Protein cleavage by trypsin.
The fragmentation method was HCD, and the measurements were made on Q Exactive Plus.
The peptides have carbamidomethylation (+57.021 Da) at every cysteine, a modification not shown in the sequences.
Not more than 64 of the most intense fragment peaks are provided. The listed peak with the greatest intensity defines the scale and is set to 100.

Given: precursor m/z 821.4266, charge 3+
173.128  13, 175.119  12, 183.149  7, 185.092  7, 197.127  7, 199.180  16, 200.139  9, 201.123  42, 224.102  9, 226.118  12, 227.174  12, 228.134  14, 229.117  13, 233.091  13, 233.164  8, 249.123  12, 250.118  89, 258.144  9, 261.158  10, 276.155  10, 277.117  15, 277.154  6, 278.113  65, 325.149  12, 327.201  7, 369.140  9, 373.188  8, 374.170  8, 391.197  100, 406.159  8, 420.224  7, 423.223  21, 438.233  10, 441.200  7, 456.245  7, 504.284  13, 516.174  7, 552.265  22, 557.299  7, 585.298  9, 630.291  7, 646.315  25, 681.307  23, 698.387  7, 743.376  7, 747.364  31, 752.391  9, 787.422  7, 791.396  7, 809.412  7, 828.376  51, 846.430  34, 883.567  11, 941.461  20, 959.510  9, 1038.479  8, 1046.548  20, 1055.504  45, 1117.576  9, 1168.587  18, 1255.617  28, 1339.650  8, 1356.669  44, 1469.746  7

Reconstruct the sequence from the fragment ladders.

For precursor m/z 821.4266 and charge 3+: neutral mass 2461.258 Da.

The y ions, taken from the C-terminus, build up from water plus a proton (19.018):
y2 276.155: +257.137 = a gap that could be E + K, or R + T
y3 423.223: +147.068 = F
y4 552.265: +129.042 = E
y5 681.307: +129.042 = E
y6 828.376: +147.069 = F
y7 941.461: +113.085 = L/I
y8 1055.504: +114.043 = N
y9 1168.587: +113.083 = L/I
y10 1255.617: +87.030 = S
y11 1356.669: +101.052 = T
y12 1469.746: +113.077 = L/I
Remaining mass between the last y ion and MH+: 992.52 = a stretch that the mass alone does not identify

Here is the b series, read from the N-terminus and starting from a proton (1.007):
b2 278.113: +277.106 = a gap that could be N + Y
b3 391.197: +113.084 = L/I
b4 504.284: +113.087 = L/I
b6 752.391: +248.107 = a gap that could be F + T
b7 809.412: +57.021 = G

The complement of y 1469.746 lies 184.11 from b 809.412: a gap that could be A + L/I

Reading, N- to C-terminus: (277.106 Da)LL(248.107 Da)G(184.11 Da)LTSLNLFEEF(257.137 Da) (unresolved stretches are given as masses). Any L could be I.

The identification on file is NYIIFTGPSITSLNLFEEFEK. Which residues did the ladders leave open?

- NY: calculated 277.106, observed 277.106
- FT: calculated 248.116, observed 248.107
- PS: calculated 184.085, observed 184.11
- EK: calculated 257.138, observed 257.137
Calculated mass 2461.242 Da; observed 2461.258 Da.

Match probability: 0.90
Assignments:
y(2)+ 276.155
y(3)+ 423.223
y(4)+ 552.265
y(5)+ 681.307
y(6)+ 828.376
y(7)+ 941.461
y(8)+ 1055.504
y(9)+ 1168.587
y(10)+ 1255.617
y(11)+ 1356.669
y(12)+ 1469.746
b(2)+ 278.113
b(3)+ 391.197
b(4)+ 504.284
b(6)+ 752.391
b(7)+ 809.412
y(2)-H2O+ 258.144
y(8)-NH3+ 1038.479
y(11)-NH3+ 1339.650
b(3)-H2O+ 373.188
b(3)-NH3+ 374.170
a(2)+ 250.118
internal-SI-CO 173.128
internal-PS 185.092
internal-II-CO 199.180
internal-LN-CO 200.139
internal-SI 201.123
internal-II 227.174
internal-LN 228.134
internal-IF-CO 233.164
internal-FT 249.123
internal-IF 261.158
internal-FE 277.117
internal-YI 277.154
internal-FEE 406.159